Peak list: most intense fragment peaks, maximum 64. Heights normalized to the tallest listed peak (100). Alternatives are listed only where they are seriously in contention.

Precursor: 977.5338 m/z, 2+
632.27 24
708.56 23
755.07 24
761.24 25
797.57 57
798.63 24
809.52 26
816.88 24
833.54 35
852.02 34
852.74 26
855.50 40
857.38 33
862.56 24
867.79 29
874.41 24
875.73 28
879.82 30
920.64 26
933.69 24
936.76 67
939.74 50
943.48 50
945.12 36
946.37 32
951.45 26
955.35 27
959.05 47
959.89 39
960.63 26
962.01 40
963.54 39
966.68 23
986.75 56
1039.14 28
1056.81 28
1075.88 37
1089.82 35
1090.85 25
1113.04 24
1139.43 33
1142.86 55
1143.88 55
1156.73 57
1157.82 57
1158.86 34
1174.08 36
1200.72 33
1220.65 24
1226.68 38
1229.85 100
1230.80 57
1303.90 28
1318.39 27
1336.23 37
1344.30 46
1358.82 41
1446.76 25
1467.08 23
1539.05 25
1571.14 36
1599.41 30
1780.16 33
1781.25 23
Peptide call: QIQELISGVEEQLAQLR
Confidence: more likely than not
Fragment matches: [(708.56, "b6-NH3"), (852.74, "b8-NH3"), (857.38, "y15(2+) or y7"), (986.75, "y8"), (1142.86, "y10"), (1226.68, "b11"), (1229.85, "y11"), (1230.80, "y11 M+1"), (1539.05, "b14"), (1780.16, "b16"), (1781.25, "b16 M+1")]

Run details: Source organism: Sus scrofa domesticus. Sample details: material: decellularized breast fatty tissue extracellular matrix. The protein sample was treated with trypsin for digestion. What were the spectra measured on? LTQ Orbitrap Elite. Expect fragment mass errors of up to 0.5 m/z.